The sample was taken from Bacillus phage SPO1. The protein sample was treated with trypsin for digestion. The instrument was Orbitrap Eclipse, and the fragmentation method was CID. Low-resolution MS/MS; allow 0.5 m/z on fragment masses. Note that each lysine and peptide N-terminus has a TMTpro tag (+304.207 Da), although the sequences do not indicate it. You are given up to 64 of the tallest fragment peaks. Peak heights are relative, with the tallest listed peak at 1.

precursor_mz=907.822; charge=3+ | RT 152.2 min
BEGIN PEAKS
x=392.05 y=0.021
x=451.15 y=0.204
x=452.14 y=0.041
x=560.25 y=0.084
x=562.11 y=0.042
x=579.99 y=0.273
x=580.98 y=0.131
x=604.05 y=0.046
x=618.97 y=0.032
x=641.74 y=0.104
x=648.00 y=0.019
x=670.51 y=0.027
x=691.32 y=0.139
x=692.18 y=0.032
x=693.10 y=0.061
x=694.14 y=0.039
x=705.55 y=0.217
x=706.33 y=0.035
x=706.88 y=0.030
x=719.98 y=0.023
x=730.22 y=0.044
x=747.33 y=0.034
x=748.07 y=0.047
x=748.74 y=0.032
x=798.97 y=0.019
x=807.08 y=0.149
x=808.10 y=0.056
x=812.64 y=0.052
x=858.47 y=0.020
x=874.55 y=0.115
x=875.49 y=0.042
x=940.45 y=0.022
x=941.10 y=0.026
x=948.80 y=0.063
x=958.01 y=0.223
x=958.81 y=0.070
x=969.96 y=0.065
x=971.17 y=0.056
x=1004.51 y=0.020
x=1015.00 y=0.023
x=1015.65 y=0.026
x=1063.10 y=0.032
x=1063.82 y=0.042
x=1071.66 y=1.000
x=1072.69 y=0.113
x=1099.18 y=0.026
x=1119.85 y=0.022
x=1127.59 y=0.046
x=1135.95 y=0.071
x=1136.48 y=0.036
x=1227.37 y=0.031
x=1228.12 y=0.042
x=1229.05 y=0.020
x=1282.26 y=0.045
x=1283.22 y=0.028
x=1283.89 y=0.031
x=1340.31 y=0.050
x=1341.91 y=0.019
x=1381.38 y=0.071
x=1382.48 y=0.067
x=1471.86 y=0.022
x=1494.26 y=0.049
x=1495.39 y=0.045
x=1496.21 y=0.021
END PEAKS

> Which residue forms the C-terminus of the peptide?
Residue: lysine (K).

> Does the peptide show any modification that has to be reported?
Modifications to report: none.

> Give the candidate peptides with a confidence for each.
1. SLVTDGANGYVIEQYNIEK - confident, 99%

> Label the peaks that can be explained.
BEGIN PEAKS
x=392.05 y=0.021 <b1>
x=451.15 y=0.204 <y1>
x=452.14 y=0.041 <y1 13C>
x=560.25 y=0.084 <b9^2>
x=562.11 y=0.042 <y2-H2O>
x=579.99 y=0.273 <y2>
x=580.98 y=0.131 <y2 13C>
x=604.05 y=0.046 <b3>
x=618.97 y=0.032 <?>
x=641.74 y=0.104 <b10^2>
x=648.00 y=0.019 <?>
x=670.51 y=0.027 <?>
x=691.32 y=0.139 <b11^2>
x=692.18 y=0.032 <?>
x=693.10 y=0.061 <y3>
x=694.14 y=0.039 <?>
x=705.55 y=0.217 <?>
x=706.33 y=0.035 <?>
x=706.88 y=0.030 <?>
x=719.98 y=0.023 <?>
x=730.22 y=0.044 <?>
x=747.33 y=0.034 <?>
x=748.07 y=0.047 <?>
x=748.74 y=0.032 <?>
x=798.97 y=0.019 <?>
x=807.08 y=0.149 <y4>
x=808.10 y=0.056 <y4 13C>
x=812.64 y=0.052 <?>
x=858.47 y=0.020 <?>
x=874.55 y=0.115 <?>
x=875.49 y=0.042 <?>
x=940.45 y=0.022 <?>
x=941.10 y=0.026 <?>
x=948.80 y=0.063 <?>
x=958.01 y=0.223 <b15^2>
x=958.81 y=0.070 <?>
x=969.96 y=0.065 <?>
x=971.17 y=0.056 <?>
x=1004.51 y=0.020 <?>
x=1015.00 y=0.023 <?>
x=1015.65 y=0.026 <?>
x=1063.10 y=0.032 <?>
x=1063.82 y=0.042 <?>
x=1071.66 y=1.000 <b17^2>
x=1072.69 y=0.113 <?>
x=1099.18 y=0.026 <?>
x=1119.85 y=0.022 <?>
x=1127.59 y=0.046 <?>
x=1135.95 y=0.071 <b18^2>
x=1136.48 y=0.036 <?>
x=1227.37 y=0.031 <y7>
x=1228.12 y=0.042 <?>
x=1229.05 y=0.020 <?>
x=1282.26 y=0.045 <b10>
x=1283.22 y=0.028 <b10 13C>
x=1283.89 y=0.031 <?>
x=1340.31 y=0.050 <y8>
x=1341.91 y=0.019 <?>
x=1381.38 y=0.071 <b11>
x=1382.48 y=0.067 <b11 13C>
x=1471.86 y=0.022 <?>
x=1494.26 y=0.049 <?>
x=1495.39 y=0.045 <?>
x=1496.21 y=0.021 <?>
END PEAKS

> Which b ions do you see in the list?
b1, b3, b9, b10, b11, b15, b17 and b18.

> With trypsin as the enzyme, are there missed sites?
No.